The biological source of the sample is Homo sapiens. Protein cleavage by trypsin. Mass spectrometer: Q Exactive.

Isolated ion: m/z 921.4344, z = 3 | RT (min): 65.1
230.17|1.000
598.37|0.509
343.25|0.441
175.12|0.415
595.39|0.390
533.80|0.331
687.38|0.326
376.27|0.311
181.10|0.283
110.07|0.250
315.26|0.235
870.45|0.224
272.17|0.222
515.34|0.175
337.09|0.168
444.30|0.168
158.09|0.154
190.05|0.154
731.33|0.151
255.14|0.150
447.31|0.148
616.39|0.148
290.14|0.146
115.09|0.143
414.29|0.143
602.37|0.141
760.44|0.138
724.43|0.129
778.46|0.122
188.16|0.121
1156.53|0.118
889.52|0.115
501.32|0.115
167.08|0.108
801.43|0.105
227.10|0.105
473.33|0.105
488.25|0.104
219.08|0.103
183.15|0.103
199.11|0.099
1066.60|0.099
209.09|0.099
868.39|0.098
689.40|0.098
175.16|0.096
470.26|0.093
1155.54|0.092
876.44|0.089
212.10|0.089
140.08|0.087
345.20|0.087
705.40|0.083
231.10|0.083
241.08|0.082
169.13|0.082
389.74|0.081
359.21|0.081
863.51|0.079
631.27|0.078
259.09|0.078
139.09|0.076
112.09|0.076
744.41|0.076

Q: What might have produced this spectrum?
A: [+229.1629]-LASADGGS[+79.9663]PEEEEDGEREPLLPR
Estimated probability: 90%

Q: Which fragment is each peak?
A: 175.12 [y1+]; 272.17 [y2+]; 595.39 [y5+]; 724.43 [y6+]; 1066.60 [y9+]; 533.80 [y9++]; 343.25 [b1+]; 414.29 [b2+]; 501.32 [b3+]; 687.38 [b5+]; 744.41 [b6+]; 801.43 [b7+]; 158.09 [y1-NH3+]; 255.14 [y2-NH3+]; 863.51 [y7-NH3+]; 870.45 [b8-H3PO4+]; 315.26 [a1+]; 473.33 [a3+]; 112.09 [immonium R-NH3]; 230.17 [cleaved tag]

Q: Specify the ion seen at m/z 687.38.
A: m/z 687.38 represents b5+, namely the first 5 residues (LASAD), charge 1+.

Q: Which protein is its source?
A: Phosphatidylinositol 4-kinase type 2-beta (PI4K2B, Q8TCG2), residues 10 to 32.